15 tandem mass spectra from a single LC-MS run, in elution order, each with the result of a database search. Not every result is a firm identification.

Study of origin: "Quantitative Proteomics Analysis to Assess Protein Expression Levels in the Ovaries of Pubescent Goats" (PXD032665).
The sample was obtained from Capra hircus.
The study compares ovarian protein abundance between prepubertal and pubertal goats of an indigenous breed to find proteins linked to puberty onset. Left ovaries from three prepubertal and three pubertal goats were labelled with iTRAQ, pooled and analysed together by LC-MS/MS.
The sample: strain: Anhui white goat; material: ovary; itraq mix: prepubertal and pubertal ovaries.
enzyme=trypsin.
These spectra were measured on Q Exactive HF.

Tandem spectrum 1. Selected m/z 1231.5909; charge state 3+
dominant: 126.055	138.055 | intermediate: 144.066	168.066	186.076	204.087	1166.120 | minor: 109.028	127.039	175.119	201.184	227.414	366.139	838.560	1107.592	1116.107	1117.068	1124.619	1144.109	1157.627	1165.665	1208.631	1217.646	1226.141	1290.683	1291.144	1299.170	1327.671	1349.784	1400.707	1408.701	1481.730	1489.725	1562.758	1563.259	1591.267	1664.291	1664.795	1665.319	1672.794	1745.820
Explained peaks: [(138.055, "ox HexNAc fragment"), (204.087, "ox HexNAc"), (168.066, "ox HexNAc-2H2O"), (186.076, "ox HexNAc-H2O"), (144.066, "ox HexNAc fragment"), (1299.170, "Y1+Fuc^2"), (1226.141, "Y1^2"), (175.119, "y1"), (1400.707, "Y2+Fuc^2"), (1124.619, "Y0^2"), (1489.725, "Y4^2"), (1408.701, "Y3^2"), (1327.671, "Y2^2"), (838.560, "b2"), (366.139, "ox HexHexNAc"), (1349.784, "b6")]
Likeliest peptide: (+304.21)-TK(+304.21)PREEQFN(+1444.53)STFR [0.90]

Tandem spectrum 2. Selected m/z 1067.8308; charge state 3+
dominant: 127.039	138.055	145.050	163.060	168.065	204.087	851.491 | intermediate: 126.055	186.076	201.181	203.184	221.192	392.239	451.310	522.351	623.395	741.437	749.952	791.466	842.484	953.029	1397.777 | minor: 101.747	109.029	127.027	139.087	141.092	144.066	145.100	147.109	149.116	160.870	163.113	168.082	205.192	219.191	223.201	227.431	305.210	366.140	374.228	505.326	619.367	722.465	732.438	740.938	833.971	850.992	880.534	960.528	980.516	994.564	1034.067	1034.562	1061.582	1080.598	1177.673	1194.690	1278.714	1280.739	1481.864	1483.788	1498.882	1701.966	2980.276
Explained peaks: [(204.087, "ox HexNAc"), (138.055, "ox HexNAc fragment"), (851.491, "Y1^2"), (168.065, "ox HexNAc-2H2O"), (749.952, "Y0^2"), (186.076, "ox HexNAc-H2O"), (451.310, "y1"), (623.395, "y3"), (953.029, "Y2^2"), (392.239, "b1"), (522.351, "y2"), (305.210, "whole tag"), (366.140, "ox HexHexNAc"), (144.066, "ox HexNAc fragment"), (619.367, "b3"), (1498.882, "Y0"), (505.326, "b2"), (1701.966, "Y1"), (880.534, "y6"), (1034.562, "Y3^2 13C"), (722.465, "y4"), (994.564, "y7"), (1034.067, "Y3^2"), (960.528, "b7-NH3")]
Likeliest peptide: (+304.21)-SLN(+1702.58)GTVTAK(+304.21) [0.90]

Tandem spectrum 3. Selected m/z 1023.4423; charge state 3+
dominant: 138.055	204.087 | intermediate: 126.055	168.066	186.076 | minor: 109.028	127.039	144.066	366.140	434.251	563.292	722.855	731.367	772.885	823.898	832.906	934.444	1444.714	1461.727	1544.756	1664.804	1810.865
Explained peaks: [(138.055, "ox HexNAc fragment"), (204.087, "ox HexNAc"), (168.066, "ox HexNAc-2H2O"), (186.076, "ox HexNAc-H2O"), (144.066, "ox HexNAc fragment"), (832.906, "Y1^2"), (366.140, "ox HexHexNAc"), (1664.804, "Y1"), (934.444, "b5-H2O"), (434.251, "b1"), (1461.727, "Y0"), (563.292, "b2"), (1810.865, "Y1+Fuc"), (731.367, "Y0^2")]
Likeliest peptide: (+304.21)-EEQFN(+1606.59)STFR [0.90]

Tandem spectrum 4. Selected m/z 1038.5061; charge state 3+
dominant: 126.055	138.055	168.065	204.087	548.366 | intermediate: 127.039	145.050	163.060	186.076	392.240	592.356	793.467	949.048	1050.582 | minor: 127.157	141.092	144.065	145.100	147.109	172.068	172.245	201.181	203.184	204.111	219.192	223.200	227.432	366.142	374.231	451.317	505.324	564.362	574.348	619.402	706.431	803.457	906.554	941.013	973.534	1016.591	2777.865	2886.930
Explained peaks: [(138.055, "ox HexNAc fragment"), (204.087, "ox HexNAc"), (548.366, "y2"), (168.065, "ox HexNAc-2H2O"), (186.076, "ox HexNAc-H2O"), (592.356, "b3"), (793.467, "y5"), (949.048, "Y0^2"), (1050.582, "Y1^2"), (392.240, "b1"), (505.324, "b2"), (706.431, "y4"), (366.142, "ox HexHexNAc"), (574.348, "b3-H2O"), (451.317, "y1"), (906.554, "y6"), (619.402, "y3"), (803.457, "b5"), (144.065, "ox HexNAc fragment"), (564.362, "a3")]
Likeliest peptide: (+304.21)-SLSPN(+1216.42)STISSAPK(+304.21) [0.90]

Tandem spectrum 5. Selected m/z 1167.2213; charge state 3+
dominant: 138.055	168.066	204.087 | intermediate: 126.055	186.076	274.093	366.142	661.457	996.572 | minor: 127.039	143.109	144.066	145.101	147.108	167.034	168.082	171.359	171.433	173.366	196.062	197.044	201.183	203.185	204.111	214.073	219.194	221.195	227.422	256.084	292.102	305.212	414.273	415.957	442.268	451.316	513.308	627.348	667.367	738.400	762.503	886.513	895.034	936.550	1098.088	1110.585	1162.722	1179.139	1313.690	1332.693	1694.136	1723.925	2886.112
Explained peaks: [(138.055, "ox HexNAc fragment"), (204.087, "ox HexNAc"), (168.066, "ox HexNAc-2H2O"), (274.093, "ox NeuAc-H2O"), (186.076, "ox HexNAc-H2O"), (996.572, "Y1^2"), (661.457, "y3"), (366.142, "ox HexHexNAc"), (442.268, "b1"), (451.316, "y1"), (144.066, "ox HexNAc fragment"), (292.102, "ox NeuAc"), (895.034, "Y0^2"), (513.308, "b2"), (762.503, "y4"), (305.212, "whole tag"), (414.273, "a1"), (627.348, "b3"), (1162.722, "y7"), (1110.585, "b7-H2O"), (1179.139, "Y3^2")]
Likeliest peptide: (+304.21)-HAN(+1710.60)WTLTPLK(+304.21) [0.90]

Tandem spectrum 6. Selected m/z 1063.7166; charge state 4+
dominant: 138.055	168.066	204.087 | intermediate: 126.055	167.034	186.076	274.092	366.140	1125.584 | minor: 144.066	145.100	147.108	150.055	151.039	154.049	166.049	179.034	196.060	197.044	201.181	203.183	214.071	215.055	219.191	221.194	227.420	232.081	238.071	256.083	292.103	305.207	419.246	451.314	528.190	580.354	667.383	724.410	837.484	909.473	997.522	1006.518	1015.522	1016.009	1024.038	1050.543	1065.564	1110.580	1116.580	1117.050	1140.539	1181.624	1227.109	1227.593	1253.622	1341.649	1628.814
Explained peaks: [(138.055, "ox HexNAc fragment"), (204.087, "ox HexNAc"), (168.066, "ox HexNAc-2H2O"), (274.092, "ox NeuAc-H2O"), (366.140, "ox HexHexNAc"), (186.076, "ox HexNAc-H2O"), (1125.584, "Y1^2"), (292.103, "ox NeuAc"), (144.066, "ox HexNAc fragment"), (1024.038, "Y0^2"), (724.410, "y4"), (451.314, "y1"), (1227.109, "Y2^2"), (997.522, "y6"), (419.246, "y5^2"), (305.207, "whole tag"), (837.484, "y5"), (580.354, "y2"), (1628.814, "y12"), (667.383, "y3"), (1050.543, "b7"), (528.190, "ox Hex2HexNAc")]
Likeliest peptide: (+304.21)-N(+2204.77)SSLC(+57.02)ALC(+57.02)IGSEK(+304.21) [0.90]

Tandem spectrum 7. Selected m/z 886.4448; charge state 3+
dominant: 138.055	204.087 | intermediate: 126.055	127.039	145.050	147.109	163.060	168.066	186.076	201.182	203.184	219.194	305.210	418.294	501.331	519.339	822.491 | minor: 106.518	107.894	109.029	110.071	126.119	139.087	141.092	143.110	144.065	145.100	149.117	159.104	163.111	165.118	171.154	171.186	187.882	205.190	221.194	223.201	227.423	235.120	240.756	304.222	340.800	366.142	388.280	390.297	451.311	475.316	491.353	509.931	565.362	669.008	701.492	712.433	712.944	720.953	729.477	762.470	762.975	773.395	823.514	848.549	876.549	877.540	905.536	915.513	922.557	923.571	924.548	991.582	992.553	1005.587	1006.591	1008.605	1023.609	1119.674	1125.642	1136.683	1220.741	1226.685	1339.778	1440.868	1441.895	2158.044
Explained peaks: [(138.055, "ox HexNAc fragment"), (204.087, "ox HexNAc"), (168.066, "ox HexNAc-2H2O"), (418.294, "b1"), (822.491, "Y1^2"), (519.339, "b2"), (186.076, "ox HexNAc-H2O"), (501.331, "b2-H2O"), (305.210, "whole tag"), (451.311, "y1"), (144.065, "ox HexNAc fragment"), (712.433, "y3"), (720.953, "Y0^2"), (922.557, "y5"), (390.297, "a1"), (1023.609, "y6"), (729.477, "b4"), (1006.591, "y6-NH3"), (905.536, "y5-NH3"), (366.142, "ox HexHexNAc"), (876.549, "b5"), (1005.587, "y6-H2O"), (848.549, "a5"), (491.353, "a2"), (565.362, "y2")]
Likeliest peptide: (+304.21)-LTPLFN(+1216.42)K(+304.21) [0.90]

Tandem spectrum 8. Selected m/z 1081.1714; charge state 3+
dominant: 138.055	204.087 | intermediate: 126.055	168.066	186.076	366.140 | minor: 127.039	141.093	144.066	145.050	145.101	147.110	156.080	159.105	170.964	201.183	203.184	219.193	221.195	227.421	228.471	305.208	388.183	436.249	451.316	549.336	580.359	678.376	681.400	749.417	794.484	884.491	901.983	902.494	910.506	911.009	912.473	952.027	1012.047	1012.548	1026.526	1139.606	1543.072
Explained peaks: [(138.055, "ox HexNAc fragment"), (204.087, "ox HexNAc"), (168.066, "ox HexNAc-2H2O"), (186.076, "ox HexNAc-H2O"), (366.140, "ox HexHexNAc"), (1012.548, "Y1^2 13C"), (436.249, "b1"), (144.066, "ox HexNAc fragment"), (678.376, "b3"), (911.009, "Y0^2 13C"), (451.316, "y1"), (749.417, "b4"), (1012.047, "Y1^2"), (910.506, "Y0^2"), (549.336, "b2"), (681.400, "y3"), (912.473, "b5"), (580.359, "y2"), (1026.526, "b6"), (1139.606, "b7"), (794.484, "y4")]
Likeliest peptide: (+304.21)-MLEAYN(+1419.50)LTEK(+304.21) at M+2 [0.90]

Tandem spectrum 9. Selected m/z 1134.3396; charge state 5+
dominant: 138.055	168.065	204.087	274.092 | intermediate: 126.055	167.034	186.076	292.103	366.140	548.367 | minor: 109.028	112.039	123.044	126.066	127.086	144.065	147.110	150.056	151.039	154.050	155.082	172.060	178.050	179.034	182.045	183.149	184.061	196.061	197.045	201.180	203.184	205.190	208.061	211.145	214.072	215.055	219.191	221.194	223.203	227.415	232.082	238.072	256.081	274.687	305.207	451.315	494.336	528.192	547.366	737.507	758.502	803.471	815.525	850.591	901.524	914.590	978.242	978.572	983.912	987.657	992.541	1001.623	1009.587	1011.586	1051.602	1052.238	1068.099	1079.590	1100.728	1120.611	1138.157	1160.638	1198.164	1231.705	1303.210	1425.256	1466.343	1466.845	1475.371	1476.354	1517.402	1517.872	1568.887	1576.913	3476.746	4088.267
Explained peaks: [(138.055, "ox HexNAc fragment"), (204.087, "ox HexNAc"), (168.065, "ox HexNAc-2H2O"), (548.367, "y2"), (186.076, "ox HexNAc-H2O"), (366.140, "ox HexHexNAc"), (815.525, "y5"), (144.065, "ox HexNAc fragment"), (758.502, "y4"), (274.687, "y2^2"), (1051.602, "Y1^3"), (737.507, "b1"), (451.315, "y1"), (155.082, "internal GP"), (850.591, "b2"), (305.207, "whole tag"), (1100.728, "b4"), (987.657, "b3"), (528.192, "ox Hex2HexNAc"), (914.590, "y6"), (983.912, "Y0^3"), (803.471, "b8^2"), (1068.099, "b13^2"), (1001.623, "y7"), (127.086, "internal GP-CO"), (901.524, "b10-H2O^2"), (1231.705, "y9")]
Likeliest peptide: (+304.21)-K(+304.21)LHINYNNLTESVGPLPK(+304.21), glycosylated (about 2718 Da of glycan, composition uncertain) [0.90]

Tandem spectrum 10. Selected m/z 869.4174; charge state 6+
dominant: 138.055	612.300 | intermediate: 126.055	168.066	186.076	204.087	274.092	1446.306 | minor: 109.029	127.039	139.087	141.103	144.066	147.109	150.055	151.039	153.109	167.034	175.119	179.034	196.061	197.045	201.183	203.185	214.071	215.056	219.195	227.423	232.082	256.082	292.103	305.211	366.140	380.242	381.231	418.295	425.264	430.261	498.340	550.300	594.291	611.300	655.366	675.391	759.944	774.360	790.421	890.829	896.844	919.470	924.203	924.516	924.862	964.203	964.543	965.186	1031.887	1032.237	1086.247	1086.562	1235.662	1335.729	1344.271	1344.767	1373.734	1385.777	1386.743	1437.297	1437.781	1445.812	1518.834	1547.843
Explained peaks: [(138.055, "ox HexNAc fragment"), (204.087, "ox HexNAc"), (168.066, "ox HexNAc-2H2O"), (186.076, "ox HexNAc-H2O"), (1446.306, "Y1^2 13C"), (366.140, "ox HexHexNAc"), (144.066, "ox HexNAc fragment"), (964.543, "Y1^3 13C"), (1445.812, "Y1^2"), (418.295, "b1"), (175.119, "y1"), (964.203, "Y1^3"), (1344.767, "Y0^2 13C"), (790.421, "b4"), (1373.734, "b9"), (919.470, "b5"), (425.264, "y3"), (305.211, "whole tag"), (1344.271, "Y0^2"), (1031.887, "Y2^3"), (675.391, "b3"), (1518.834, "Y1+Fuc^2")]
Likeliest peptide: (+304.21)-IQEDEILLDK(+304.21)NITEHIR plus an N-glycan near 2524 Da; its composition is open [0.90]

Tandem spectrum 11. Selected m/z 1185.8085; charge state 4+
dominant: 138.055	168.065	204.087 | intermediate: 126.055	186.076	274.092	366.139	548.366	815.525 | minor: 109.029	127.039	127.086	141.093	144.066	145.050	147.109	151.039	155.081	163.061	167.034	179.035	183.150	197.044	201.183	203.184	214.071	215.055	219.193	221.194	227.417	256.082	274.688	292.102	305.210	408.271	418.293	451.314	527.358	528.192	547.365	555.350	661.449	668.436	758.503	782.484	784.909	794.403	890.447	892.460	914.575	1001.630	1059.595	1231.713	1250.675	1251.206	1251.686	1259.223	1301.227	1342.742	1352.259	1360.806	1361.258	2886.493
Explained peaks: nothing assigned
Likeliest peptide: not identified

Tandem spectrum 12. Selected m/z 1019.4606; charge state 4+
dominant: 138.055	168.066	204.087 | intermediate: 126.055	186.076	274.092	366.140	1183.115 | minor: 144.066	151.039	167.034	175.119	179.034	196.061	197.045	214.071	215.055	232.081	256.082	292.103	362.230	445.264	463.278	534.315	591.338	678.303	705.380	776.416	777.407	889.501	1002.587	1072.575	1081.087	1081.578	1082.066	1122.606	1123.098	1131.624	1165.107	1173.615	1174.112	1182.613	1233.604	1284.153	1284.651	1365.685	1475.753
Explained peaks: [(138.055, "ox HexNAc fragment"), (204.087, "ox HexNAc"), (168.066, "ox HexNAc-2H2O"), (366.140, "ox HexHexNAc"), (186.076, "ox HexNAc-H2O"), (1183.115, "Y1^2 13C"), (274.092, "ox NeuAc-H2O"), (1182.613, "Y1^2"), (144.066, "ox HexNAc fragment"), (889.501, "b7"), (776.416, "b6"), (292.103, "ox NeuAc"), (1002.587, "b8"), (1284.651, "Y2^2 13C"), (705.380, "b5"), (362.230, "b1"), (534.315, "b3"), (1131.624, "b9"), (463.278, "b2"), (1284.153, "Y2^2"), (175.119, "y1"), (445.264, "b2-H2O"), (591.338, "b4")]
Likeliest peptide: (+304.21)-GTAGNALIEGASQLVGEN(+1913.68)R [0.90]

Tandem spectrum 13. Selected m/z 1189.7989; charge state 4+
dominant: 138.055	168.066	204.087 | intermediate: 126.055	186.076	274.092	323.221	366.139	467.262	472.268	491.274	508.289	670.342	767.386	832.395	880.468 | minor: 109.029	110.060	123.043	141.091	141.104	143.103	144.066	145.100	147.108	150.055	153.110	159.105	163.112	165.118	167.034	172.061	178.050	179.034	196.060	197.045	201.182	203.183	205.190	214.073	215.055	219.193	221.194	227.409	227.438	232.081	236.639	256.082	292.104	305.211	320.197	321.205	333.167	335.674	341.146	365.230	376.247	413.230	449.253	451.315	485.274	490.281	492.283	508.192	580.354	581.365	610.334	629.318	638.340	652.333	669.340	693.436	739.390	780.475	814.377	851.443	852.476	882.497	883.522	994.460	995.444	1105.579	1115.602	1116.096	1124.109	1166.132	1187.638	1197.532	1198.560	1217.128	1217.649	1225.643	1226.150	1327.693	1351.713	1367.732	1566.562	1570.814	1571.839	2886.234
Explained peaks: [(138.055, "ox HexNAc fragment"), (204.087, "ox HexNAc"), (168.066, "ox HexNAc-2H2O"), (491.274, "b2"), (186.076, "ox HexNAc-H2O"), (880.468, "b5"), (366.139, "ox HexHexNAc"), (767.386, "b4"), (1226.150, "Y1^2 13C"), (451.315, "y1"), (376.247, "b1"), (144.066, "ox HexNAc fragment"), (580.354, "y2"), (1225.643, "Y1^2"), (638.340, "b3"), (780.475, "y4"), (305.211, "whole tag"), (693.436, "y3"), (852.476, "a5"), (1124.109, "Y0^2"), (739.390, "a4"), (1367.732, "y9"), (1105.579, "b7")]
Likeliest peptide: (+304.21)-ADFELPQNFTSLEK(+304.21) with an N-glycan of about 2508 Da, composition not settled, taking the precursor as the M+1 isotope peak [0.90]

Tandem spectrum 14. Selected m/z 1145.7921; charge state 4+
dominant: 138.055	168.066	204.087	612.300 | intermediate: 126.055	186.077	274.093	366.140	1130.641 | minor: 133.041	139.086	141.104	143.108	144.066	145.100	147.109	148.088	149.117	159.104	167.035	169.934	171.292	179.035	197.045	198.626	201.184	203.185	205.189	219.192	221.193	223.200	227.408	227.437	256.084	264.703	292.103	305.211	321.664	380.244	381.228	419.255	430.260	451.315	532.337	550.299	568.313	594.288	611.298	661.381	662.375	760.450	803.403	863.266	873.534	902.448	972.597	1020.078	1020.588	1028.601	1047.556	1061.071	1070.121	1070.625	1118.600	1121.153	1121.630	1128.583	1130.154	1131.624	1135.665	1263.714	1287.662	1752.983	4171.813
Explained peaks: nothing assigned
Likeliest peptide: none found

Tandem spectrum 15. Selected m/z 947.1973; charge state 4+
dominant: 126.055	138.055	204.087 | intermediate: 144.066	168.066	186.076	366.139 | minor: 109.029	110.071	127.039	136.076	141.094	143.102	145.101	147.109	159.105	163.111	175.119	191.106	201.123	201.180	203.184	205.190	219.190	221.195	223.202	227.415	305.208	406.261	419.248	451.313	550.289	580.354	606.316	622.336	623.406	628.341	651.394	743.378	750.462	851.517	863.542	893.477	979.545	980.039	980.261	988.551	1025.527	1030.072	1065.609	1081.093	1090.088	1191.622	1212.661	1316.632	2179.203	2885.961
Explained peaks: [(138.055, "ox HexNAc fragment"), (204.087, "ox HexNAc"), (168.066, "ox HexNAc-2H2O"), (186.076, "ox HexNAc-H2O"), (144.066, "ox HexNAc fragment"), (366.139, "ox HexHexNAc"), (451.313, "y1"), (1090.088, "Y1^2"), (651.394, "y3"), (305.208, "whole tag"), (988.551, "Y0^2"), (580.354, "y2"), (419.248, "b1"), (863.542, "y5"), (893.477, "b5-H2O"), (1191.622, "Y2^2"), (1065.609, "y7"), (750.462, "y4"), (550.289, "b2"), (1212.661, "y8")]
Likeliest peptide: (+304.21)-NMTLFSDLVAEK(+304.21) with an N-glycan of about 1810 Da, composition not settled [0.90]